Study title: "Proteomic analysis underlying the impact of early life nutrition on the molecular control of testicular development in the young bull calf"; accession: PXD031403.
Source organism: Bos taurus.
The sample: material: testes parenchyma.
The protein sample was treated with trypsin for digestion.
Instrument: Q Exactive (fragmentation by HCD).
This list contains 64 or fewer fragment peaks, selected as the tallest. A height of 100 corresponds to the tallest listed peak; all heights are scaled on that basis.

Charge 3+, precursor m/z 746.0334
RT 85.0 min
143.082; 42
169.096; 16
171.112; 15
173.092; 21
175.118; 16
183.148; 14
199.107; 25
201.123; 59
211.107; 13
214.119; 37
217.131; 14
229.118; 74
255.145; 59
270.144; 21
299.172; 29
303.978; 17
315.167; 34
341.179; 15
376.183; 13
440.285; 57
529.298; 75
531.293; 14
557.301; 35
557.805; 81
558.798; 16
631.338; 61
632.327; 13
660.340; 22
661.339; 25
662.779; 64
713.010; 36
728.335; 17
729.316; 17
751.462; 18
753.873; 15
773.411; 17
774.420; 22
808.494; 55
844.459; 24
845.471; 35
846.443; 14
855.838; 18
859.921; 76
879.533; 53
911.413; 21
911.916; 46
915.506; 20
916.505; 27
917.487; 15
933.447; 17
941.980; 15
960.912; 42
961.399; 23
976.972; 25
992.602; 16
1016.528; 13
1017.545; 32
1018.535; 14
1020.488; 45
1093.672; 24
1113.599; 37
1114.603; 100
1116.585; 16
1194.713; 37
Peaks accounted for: y1 175.118 | y4 531.293 | y7 915.506 | y12^2 753.873 | y14^2 859.921 | y15^2 933.447 | y16^2 976.972 | y17^2 1020.488 | y18^3 713.010
Assignment: VPSSFPDLYDEALRDQVER
Confidence in the match: probable, 90%
Calculated mass: 2235.0808 Da | Share of listed intensity explained: 13% | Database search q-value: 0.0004 | Stretches of unproven order: P6-D7, L8-A12, L13-D15, Q16-E18
Likely also present: EVFPTAALMPGVEK, 2+, precursor 744.89. Ions: b2 229.118 | y5 529.298 | y6 660.340 | y8 844.459 | y11 1113.599